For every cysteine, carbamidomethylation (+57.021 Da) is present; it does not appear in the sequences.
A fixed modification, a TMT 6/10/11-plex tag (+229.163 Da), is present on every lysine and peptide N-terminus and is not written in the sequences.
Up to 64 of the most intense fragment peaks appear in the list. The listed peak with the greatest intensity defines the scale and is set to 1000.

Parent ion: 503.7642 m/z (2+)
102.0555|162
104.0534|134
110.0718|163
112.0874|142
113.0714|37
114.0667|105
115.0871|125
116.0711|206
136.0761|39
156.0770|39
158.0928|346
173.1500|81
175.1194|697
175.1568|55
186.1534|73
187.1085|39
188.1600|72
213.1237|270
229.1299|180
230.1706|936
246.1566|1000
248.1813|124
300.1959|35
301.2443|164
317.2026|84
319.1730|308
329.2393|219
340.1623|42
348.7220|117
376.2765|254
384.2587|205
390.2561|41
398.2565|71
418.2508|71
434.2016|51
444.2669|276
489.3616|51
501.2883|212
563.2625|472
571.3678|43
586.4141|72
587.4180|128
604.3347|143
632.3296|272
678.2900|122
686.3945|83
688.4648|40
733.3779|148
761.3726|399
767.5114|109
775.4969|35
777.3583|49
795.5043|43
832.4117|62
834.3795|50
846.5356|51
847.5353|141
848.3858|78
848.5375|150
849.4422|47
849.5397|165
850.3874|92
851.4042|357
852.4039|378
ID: VDGMEAR
Match confidence: very strong
Close rivals: none close
Elemental formula: C38[13C]4H72N11[15N]O14S
Calculated mass: 1005.5116 Da
Matched intensity: 56%
Bond coverage: 6 of 6
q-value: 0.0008
Measured neutral mass: 1005.514 Da
Fragment assignments:
ion	m/z
E immonium	102.0555
M immonium	104.0534
R-NH3 immonium	112.0874
y1-NH3	158.0928
y1	175.1194
y2-NH3	229.1299
intact tag	230.1706
y2	246.1566
a1	301.2443
b1	329.2393
b2	444.2669
b3	501.2883
y5	563.2625
a4	604.3347
b4	632.3296
y6	678.2900
a5	733.3779
b5	761.3726
b6	832.4117

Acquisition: Proteins were proteolysed with trypsin. Tandem mass spectra were obtained on Q Exactive by means of HCD fragmentation.